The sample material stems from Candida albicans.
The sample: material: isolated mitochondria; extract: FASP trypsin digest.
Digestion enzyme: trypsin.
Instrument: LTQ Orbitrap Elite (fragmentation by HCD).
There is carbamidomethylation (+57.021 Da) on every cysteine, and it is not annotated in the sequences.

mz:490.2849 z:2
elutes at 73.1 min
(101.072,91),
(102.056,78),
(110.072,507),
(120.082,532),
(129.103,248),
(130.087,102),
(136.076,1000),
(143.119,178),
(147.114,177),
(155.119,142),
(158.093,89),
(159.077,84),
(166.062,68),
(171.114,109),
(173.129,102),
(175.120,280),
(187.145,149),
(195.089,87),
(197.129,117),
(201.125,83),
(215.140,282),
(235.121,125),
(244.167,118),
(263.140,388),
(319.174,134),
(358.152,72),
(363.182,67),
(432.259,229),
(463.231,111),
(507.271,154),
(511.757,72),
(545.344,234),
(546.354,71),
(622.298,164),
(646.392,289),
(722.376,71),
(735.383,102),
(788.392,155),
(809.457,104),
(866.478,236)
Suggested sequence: LGYTLLSGR 99%
PTMs: none
Error: +5.5 ppm
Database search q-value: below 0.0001
Protein match: Altered inheritance of mitochondria protein 24, mitochondrial (AIM24, Q59L25)
Position in protein: 251-259
Protein's organism: Candida albicans
Ions assigned: Imm-Y 136.08, a2 143.12, y1-NH3 158.09, b2 171.11, y1 175.12, y3 319.17, y4 432.26, y5 545.34, y6 646.39, y7 809.46, y8 866.48